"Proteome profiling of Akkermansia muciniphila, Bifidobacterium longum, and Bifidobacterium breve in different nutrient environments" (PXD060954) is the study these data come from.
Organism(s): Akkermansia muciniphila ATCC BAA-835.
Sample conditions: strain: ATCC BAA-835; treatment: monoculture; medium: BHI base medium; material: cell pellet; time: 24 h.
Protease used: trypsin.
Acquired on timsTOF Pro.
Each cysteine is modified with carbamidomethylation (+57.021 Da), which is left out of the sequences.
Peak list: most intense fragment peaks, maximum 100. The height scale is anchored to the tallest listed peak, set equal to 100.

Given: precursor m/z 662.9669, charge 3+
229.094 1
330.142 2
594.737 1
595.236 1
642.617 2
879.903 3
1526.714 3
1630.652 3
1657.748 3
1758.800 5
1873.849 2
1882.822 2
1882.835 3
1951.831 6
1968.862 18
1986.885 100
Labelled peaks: y13 (1526.714) | y14 +M (1657.748) | y15 +T (1758.800) | y15++ (879.903) | b2 +NN (229.094) | b3 +T (330.142) | b14 (1630.652) | p (1986.885)
Proposed sequence: NNTMTVQFVDEQGQPIK, carrying a calcium ion in place of two protons (+37.947 Da) at an undetermined site
ID confidence: 40%